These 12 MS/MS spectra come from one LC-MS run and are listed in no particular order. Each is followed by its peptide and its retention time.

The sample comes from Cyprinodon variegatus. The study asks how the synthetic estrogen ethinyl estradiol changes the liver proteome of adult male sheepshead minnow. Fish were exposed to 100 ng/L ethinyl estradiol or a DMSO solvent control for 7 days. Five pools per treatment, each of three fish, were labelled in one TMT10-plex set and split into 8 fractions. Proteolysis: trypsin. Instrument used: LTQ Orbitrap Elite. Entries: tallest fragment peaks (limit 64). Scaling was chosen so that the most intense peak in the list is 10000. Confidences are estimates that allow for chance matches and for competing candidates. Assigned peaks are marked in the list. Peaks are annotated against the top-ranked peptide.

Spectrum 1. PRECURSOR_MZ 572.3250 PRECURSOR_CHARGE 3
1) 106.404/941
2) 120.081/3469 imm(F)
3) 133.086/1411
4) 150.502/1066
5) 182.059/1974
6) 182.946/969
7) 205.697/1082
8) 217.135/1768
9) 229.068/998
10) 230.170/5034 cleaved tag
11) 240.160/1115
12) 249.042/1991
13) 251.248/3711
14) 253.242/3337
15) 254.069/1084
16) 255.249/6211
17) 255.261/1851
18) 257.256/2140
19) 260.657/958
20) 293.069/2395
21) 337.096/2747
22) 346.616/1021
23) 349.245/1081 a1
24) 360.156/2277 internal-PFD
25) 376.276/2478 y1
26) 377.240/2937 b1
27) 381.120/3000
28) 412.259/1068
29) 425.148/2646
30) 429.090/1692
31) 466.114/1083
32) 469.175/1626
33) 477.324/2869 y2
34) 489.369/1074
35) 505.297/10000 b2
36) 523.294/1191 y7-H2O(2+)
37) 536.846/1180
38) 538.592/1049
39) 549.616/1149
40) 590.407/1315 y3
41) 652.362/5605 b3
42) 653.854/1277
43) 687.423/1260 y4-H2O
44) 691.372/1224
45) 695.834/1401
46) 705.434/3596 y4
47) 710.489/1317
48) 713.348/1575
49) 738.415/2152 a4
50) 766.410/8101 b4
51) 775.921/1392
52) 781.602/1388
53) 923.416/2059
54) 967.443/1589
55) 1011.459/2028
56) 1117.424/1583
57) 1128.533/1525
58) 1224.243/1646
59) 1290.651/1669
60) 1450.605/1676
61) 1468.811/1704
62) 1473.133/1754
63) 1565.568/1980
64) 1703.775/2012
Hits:
1) (tmt)-FQFNPFDLTK(tmt), probability 0.99
Recorded at 168.6 min

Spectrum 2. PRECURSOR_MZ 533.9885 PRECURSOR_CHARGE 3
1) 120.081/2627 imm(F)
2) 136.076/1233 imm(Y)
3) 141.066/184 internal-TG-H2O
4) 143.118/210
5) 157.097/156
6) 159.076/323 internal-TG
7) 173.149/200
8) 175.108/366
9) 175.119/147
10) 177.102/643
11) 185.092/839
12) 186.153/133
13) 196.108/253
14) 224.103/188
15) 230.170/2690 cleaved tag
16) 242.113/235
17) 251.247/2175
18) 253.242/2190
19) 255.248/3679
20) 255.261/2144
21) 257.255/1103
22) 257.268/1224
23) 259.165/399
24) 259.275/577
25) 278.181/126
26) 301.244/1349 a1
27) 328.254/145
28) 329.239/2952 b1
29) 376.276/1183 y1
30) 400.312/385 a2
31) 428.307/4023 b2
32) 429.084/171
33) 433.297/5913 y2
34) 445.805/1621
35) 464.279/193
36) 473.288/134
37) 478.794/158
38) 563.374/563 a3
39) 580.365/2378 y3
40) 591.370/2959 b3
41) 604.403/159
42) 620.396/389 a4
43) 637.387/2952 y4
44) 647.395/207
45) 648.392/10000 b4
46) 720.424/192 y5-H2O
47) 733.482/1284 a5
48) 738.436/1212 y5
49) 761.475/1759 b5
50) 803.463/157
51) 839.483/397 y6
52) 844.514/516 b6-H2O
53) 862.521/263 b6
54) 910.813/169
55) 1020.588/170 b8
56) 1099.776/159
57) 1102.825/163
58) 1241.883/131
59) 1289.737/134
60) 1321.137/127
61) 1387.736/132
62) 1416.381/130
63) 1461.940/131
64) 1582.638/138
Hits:
1) (tmt)-VVYGITTGFGK(tmt), probability 0.99
Recorded at 130.1 min

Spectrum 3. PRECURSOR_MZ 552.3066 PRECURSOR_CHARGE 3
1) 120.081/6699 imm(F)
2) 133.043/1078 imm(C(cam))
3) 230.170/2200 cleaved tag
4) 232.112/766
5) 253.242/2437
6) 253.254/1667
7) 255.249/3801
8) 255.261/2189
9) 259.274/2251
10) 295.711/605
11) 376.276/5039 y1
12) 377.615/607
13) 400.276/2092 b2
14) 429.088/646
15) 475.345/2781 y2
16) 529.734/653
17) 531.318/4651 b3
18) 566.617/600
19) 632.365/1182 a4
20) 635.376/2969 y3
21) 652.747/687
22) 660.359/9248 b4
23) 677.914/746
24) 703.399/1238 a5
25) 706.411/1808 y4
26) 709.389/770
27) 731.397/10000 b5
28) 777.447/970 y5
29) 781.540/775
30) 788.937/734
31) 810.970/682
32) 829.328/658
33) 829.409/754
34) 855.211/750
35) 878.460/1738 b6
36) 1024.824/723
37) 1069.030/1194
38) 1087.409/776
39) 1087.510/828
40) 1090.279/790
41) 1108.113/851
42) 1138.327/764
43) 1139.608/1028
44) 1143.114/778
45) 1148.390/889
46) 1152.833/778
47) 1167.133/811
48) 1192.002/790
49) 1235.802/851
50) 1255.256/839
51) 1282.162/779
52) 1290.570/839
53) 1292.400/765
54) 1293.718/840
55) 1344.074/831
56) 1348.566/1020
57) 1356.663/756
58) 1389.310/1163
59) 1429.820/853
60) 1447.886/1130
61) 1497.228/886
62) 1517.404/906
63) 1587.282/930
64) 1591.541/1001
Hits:
1) (tmt)-GLMEAFAAC(cam)VK(tmt), probability 0.99
Recorded at 143.7 min

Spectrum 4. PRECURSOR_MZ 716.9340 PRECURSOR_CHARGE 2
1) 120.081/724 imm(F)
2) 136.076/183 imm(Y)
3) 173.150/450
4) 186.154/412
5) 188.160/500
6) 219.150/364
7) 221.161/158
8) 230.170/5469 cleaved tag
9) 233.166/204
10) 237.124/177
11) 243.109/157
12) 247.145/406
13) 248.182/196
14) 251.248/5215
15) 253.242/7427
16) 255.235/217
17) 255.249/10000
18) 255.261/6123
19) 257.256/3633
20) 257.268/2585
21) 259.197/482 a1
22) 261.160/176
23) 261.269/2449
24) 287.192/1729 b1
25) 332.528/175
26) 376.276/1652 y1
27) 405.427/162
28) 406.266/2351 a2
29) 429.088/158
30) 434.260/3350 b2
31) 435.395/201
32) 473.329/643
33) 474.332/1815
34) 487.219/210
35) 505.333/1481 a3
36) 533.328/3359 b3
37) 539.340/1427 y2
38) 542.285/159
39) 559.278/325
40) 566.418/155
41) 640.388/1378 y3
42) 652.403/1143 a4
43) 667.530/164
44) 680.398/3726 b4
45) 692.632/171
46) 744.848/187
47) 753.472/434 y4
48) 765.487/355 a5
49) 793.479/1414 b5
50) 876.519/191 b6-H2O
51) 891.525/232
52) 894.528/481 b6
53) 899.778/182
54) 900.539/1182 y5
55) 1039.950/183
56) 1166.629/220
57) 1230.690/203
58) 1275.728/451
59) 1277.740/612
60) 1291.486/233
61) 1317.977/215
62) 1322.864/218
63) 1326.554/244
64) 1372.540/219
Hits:
1) (tmt)-GFVFITYK(tmt), probability 0.99
Recorded at 142.3 min

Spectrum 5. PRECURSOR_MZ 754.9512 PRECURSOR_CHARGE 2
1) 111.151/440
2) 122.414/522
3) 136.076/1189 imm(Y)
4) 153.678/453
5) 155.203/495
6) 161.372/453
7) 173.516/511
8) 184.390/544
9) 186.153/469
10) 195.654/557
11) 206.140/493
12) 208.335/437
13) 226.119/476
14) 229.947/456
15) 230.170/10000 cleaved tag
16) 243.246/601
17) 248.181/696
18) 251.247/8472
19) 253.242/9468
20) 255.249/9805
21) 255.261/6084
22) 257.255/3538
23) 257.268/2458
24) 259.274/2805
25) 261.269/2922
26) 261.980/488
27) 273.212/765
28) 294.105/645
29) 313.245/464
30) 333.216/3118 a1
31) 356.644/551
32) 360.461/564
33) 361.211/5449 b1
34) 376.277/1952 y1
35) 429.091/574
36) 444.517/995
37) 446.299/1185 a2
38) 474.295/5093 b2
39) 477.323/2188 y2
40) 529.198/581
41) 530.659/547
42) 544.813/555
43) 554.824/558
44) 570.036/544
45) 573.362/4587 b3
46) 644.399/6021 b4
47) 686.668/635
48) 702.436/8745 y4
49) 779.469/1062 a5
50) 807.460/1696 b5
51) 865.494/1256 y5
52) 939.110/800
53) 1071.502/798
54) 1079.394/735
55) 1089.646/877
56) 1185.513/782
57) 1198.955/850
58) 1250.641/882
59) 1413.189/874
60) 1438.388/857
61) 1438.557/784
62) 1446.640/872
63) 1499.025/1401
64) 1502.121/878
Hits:
1) (tmt)-MLVAYPQTK(tmt), probability 0.99
Recorded at 108.3 min

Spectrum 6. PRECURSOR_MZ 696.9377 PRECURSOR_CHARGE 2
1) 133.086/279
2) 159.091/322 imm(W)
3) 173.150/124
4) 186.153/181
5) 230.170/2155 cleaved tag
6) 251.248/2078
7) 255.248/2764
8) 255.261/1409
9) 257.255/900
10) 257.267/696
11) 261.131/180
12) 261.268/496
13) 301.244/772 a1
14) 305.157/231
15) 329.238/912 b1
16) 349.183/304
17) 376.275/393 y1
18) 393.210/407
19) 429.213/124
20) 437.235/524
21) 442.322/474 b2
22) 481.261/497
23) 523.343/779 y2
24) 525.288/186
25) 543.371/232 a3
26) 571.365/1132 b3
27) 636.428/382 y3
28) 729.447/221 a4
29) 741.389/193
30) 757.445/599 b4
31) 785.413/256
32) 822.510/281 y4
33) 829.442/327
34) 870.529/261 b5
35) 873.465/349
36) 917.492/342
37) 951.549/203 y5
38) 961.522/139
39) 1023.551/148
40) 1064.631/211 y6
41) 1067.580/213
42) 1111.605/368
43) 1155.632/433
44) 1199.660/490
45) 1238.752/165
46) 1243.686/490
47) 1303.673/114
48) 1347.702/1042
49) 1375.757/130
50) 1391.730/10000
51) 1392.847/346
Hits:
1) (tmt)-VLEWIFK(tmt), probability 0.99
Recorded at 178.8 min

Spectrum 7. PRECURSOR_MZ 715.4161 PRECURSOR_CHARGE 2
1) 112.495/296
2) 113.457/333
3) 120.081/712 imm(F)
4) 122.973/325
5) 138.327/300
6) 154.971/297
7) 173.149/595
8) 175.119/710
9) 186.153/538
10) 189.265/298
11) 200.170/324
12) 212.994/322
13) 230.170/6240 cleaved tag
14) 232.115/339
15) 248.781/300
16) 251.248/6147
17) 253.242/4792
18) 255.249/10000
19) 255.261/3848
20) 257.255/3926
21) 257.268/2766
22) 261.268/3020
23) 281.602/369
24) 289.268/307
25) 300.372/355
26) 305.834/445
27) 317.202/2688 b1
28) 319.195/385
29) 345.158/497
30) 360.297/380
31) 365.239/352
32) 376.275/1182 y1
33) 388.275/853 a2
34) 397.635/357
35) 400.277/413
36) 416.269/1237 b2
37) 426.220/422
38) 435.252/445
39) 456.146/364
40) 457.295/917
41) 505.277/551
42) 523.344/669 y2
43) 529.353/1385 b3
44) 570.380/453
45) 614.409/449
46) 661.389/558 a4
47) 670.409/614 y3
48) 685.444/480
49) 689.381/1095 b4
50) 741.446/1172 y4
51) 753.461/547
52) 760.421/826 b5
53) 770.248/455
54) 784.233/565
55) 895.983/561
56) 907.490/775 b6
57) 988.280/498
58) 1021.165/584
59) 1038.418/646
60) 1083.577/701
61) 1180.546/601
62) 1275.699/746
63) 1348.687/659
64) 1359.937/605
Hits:
1) (tmt)-SVLC(cam)AFFK(tmt), probability 0.99
Recorded at 149.4 min

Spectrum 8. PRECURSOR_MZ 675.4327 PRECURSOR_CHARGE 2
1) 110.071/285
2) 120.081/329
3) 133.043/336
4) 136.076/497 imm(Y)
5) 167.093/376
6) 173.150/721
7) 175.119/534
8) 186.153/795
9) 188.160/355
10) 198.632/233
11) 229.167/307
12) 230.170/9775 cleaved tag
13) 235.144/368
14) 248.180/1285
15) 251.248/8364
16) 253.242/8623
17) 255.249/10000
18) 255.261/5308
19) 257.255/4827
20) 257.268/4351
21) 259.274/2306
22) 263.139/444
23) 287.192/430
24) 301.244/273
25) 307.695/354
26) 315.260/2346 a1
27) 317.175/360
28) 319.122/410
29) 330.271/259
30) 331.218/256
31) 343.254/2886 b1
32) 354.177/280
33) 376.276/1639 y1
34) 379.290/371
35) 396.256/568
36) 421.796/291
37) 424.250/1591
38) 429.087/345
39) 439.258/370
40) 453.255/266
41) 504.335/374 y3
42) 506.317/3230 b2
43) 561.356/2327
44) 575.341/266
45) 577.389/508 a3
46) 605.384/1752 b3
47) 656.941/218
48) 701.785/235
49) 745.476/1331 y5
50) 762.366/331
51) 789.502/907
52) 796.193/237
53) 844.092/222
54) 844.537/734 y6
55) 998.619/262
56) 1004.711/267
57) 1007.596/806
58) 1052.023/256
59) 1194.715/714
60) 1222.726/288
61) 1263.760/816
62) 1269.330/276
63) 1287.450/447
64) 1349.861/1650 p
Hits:
1) (tmt)-LYVLQAGK(tmt), probability 0.90
Recorded at 111.4 min

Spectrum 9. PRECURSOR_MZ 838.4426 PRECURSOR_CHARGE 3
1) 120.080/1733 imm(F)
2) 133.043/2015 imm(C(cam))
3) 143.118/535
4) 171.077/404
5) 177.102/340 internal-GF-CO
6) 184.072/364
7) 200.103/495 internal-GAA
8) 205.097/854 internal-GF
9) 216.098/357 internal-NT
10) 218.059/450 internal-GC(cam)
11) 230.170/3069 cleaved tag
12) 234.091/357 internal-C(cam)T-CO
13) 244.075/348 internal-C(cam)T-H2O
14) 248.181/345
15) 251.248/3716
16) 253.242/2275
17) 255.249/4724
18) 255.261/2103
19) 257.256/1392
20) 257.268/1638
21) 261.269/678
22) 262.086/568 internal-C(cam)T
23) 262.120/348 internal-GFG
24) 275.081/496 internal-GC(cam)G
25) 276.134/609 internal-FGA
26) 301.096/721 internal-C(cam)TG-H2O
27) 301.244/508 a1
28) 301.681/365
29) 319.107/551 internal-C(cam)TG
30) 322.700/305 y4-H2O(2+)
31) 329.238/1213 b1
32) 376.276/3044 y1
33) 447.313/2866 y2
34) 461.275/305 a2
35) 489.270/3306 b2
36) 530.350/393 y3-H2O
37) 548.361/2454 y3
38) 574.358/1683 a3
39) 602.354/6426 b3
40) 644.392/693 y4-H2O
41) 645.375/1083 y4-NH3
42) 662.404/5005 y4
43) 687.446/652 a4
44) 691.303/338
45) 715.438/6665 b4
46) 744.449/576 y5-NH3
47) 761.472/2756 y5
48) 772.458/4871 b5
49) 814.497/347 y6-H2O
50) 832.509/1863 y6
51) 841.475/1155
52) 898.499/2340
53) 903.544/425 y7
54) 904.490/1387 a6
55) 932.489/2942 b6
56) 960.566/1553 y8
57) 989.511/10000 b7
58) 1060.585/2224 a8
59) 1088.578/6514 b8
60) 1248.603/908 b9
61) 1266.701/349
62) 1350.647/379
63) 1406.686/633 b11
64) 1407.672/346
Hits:
1) (tmt)-VC(cam)LLGC(cam)GVC(cam)TGFGAAVNTAK(tmt), probability 0.99
Recorded at 145.1 min

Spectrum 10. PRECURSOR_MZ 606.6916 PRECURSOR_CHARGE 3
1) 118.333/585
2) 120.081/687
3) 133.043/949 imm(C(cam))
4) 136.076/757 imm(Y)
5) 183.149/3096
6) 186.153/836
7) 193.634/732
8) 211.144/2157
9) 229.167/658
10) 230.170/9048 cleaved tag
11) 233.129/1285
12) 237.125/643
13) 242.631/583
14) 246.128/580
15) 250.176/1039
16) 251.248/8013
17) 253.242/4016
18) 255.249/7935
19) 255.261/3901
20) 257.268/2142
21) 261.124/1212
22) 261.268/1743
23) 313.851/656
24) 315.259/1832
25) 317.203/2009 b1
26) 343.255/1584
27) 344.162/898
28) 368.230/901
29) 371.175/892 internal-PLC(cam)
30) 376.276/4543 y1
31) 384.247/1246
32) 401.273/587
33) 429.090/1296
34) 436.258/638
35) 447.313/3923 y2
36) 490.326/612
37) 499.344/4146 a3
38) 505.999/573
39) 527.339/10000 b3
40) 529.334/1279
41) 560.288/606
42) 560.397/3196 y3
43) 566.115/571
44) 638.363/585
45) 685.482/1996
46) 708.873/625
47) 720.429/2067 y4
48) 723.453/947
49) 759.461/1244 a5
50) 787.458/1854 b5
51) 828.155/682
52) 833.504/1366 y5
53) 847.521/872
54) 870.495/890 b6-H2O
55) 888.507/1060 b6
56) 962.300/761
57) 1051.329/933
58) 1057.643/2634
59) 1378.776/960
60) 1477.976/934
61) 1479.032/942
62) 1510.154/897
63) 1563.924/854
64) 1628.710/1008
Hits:
1) (tmt)-SPIPYTPLC(cam)LAK(tmt), probability 0.99
Recorded at 140.5 min

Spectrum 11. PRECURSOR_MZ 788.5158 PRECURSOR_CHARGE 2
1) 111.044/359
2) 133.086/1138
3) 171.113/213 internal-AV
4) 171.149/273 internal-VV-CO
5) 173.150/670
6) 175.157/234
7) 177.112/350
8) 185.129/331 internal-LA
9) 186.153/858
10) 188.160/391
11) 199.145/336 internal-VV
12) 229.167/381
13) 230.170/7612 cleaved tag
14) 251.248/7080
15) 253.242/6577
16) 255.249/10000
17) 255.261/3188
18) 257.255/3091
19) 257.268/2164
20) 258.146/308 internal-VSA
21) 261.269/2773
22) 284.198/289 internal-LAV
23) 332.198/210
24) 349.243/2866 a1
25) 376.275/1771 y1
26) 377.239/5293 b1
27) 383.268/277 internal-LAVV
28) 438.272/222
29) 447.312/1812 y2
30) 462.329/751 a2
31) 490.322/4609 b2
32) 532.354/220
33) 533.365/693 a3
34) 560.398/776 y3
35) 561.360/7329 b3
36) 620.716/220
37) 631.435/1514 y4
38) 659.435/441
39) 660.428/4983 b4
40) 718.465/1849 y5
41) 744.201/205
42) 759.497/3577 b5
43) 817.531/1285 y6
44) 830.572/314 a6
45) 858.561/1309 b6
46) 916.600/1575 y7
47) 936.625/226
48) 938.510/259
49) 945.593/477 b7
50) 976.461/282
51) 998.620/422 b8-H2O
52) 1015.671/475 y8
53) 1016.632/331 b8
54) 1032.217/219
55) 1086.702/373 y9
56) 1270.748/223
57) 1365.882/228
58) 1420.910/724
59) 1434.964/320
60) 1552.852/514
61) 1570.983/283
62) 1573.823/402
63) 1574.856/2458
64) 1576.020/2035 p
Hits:
1) (tmt)-FLAVVVSALAK(tmt), probability 0.99
Recorded at 192.4 min

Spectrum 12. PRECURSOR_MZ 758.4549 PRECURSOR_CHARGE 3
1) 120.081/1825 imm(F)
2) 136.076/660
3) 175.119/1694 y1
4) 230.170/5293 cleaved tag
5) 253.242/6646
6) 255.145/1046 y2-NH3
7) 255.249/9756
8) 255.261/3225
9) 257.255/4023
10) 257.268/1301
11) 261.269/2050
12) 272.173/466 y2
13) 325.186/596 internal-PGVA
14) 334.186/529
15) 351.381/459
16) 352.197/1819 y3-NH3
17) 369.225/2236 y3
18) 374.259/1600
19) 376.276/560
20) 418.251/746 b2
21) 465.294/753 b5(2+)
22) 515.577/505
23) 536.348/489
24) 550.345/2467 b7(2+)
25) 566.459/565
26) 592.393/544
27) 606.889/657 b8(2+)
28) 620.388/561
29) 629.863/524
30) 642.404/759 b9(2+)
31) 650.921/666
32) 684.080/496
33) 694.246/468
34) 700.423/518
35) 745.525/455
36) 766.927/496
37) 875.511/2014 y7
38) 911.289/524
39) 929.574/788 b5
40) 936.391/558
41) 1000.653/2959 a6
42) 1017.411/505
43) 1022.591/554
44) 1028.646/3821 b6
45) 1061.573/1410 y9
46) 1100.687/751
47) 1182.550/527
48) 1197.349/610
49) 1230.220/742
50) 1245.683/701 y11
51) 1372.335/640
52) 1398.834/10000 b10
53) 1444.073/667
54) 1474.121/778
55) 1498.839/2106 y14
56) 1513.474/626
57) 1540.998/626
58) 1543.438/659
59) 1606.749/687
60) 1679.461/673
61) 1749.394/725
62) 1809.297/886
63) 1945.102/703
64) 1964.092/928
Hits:
1) (tmt)-STK(tmt)PGVAIADFVIFPPR, probability 0.99
Recorded at 152.5 min